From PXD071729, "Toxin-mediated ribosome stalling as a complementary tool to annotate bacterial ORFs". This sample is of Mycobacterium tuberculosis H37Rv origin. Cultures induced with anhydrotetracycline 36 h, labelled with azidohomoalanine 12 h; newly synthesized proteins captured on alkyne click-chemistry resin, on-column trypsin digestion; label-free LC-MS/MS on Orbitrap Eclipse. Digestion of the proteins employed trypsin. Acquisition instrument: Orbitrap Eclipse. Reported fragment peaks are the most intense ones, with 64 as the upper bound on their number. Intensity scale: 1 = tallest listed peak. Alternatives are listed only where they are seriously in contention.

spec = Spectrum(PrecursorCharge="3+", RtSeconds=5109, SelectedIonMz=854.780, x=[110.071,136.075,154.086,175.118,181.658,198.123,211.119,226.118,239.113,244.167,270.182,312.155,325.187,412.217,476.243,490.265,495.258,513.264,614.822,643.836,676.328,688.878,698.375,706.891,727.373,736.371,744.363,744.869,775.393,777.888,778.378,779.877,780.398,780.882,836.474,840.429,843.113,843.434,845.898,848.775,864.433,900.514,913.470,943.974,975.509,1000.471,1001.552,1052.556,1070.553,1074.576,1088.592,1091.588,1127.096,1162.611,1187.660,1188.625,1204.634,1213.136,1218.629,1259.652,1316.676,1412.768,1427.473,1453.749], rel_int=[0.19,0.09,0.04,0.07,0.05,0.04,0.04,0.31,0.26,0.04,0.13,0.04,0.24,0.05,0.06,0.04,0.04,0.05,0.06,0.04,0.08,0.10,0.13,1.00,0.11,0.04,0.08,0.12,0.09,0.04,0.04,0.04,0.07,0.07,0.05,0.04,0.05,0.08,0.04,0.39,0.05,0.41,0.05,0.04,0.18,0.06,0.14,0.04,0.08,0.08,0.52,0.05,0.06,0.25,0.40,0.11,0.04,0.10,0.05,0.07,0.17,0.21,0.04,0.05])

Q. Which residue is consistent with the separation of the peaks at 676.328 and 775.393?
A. The gap is 99.065, which matches valine (V), residue mass 99.068.

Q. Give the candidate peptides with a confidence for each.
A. HTAINSLVTATHGANVSLVAETAER 0.99

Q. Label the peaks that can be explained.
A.
mz,ion
848.775,parent-H2O^3+
239.113,b2
1162.611,y23^2+
110.071,imm. H
975.509,y9
1316.676,y13
727.373,y14^2+
1188.625,y11
1213.136,y24^2+
775.393,y7
1074.576,y10
676.328,y6
1070.553,y21^2+
175.118,y1
1259.652,y12
476.243,y4
614.822,b12-H2O^2+
1127.096,y22^2+
1091.588,b11-H2O
1453.749,y14
913.470,y18^2+
736.371,b15-NH3^2+
211.119,a2
777.888,y15^2+
1204.634,y24-NH3^2+

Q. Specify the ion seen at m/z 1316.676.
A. The signal at m/z 1316.676 corresponds to y13, namely the last 13 residues (GANVSLVAETAER), charge 1+.

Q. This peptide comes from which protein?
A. ESX-1 secretion-associated protein EspK (espK, P9WJC1), residues 135 to 159.

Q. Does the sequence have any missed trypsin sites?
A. It has none.